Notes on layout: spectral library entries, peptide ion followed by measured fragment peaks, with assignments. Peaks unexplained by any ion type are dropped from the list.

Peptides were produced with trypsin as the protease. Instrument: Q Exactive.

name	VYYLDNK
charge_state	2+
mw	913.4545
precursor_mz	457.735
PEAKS
m/z=815.40, I=44 "y6";
m/z=652.33, I=88 "y5";
m/z=489.27, I=59 "y4";
m/z=392.18, I=28 "internal YLD";
m/z=376.18, I=95 "y3";
m/z=327.13, I=26 "internal YY";
m/z=299.14, I=75 "internal YY-CO";
m/z=277.15, I=37 "internal YL";
m/z=261.15, I=173 "y2";
m/z=249.16, I=86 "internal YL-CO";
m/z=244.13, I=60 "y2-NH3";
m/z=235.14, I=238 "a2";
m/z=147.11, I=109 "y1";
m/z=136.08, I=999 "imm. Y";
m/z=130.09, I=107 "y1-NH3";
m/z=129.10, I=273 "y1-H2O"
Estimated probability: 99%

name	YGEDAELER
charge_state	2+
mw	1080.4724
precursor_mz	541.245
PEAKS
m/z=918.41, I=263 "y8";
m/z=901.40, I=19 "y8-NH3";
m/z=861.39, I=93 "y7";
m/z=732.35, I=147 "y6";
m/z=617.33, I=272 "y5";
m/z=546.29, I=57 "y4";
m/z=417.25, I=88 "y3";
m/z=316.12, I=21 "internal EDA";
m/z=304.16, I=46 "y2";
m/z=302.10, I=29 "internal GED";
m/z=287.14, I=21 "y2-NH3";
m/z=221.09, I=139 "b2";
m/z=201.09, I=22 "internal AE";
m/z=193.10, I=73 "a2";
m/z=187.07, I=55 "internal GE";
m/z=175.12, I=183 "y1";
m/z=159.08, I=20 "internal GE-CO";
m/z=158.09, I=20 "y1-NH3";
m/z=136.08, I=999 "imm. Y";
m/z=102.05, I=84 "imm. E"
Estimated probability: 99%

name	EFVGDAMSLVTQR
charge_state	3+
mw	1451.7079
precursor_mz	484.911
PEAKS
m/z=816.44, I=75 "y7-H2O";
m/z=703.41, I=999 "y6";
m/z=616.38, I=297 "y5";
m/z=530.23, I=128 "b5-H2O";
m/z=503.29, I=923 "y4";
m/z=404.23, I=808 "y3";
m/z=358.18, I=93 "b3-H2O";
m/z=286.15, I=87 "y2-NH3";
m/z=277.12, I=102 "b2";
m/z=272.12, I=164 "internal VGD";
m/z=249.12, I=141 "a2";
m/z=244.09, I=96 "internal GDA";
m/z=201.12, I=96 "internal SL";
m/z=187.07, I=90 "internal DA";
m/z=175.12, I=563 "y1";
m/z=173.13, I=156 "internal SL-CO";
m/z=159.08, I=119 "internal DA-CO";
m/z=120.08, I=426 "imm. F";
m/z=104.05, I=299 "imm. M"
Estimated probability: 99%

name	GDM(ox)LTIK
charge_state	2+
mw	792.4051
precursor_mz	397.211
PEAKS
m/z=621.37, I=73 "y5";
m/z=474.33, I=238 "y4";
m/z=456.32, I=58 "y4-H2O";
m/z=362.18, I=86 "internal M(ox)LT";
m/z=361.25, I=422 "y3";
m/z=344.17, I=160 "internal M(ox)LT-H2O";
m/z=320.09, I=238 "b3";
m/z=260.20, I=322 "y2";
m/z=256.09, I=62 "b3-CH4SO";
m/z=173.06, I=202 "b2";
m/z=147.11, I=999 "y1";
m/z=145.06, I=255 "a2";
m/z=130.09, I=796 "y1-NH3";
m/z=129.10, I=848 "y1-H2O"
Estimated probability: 99%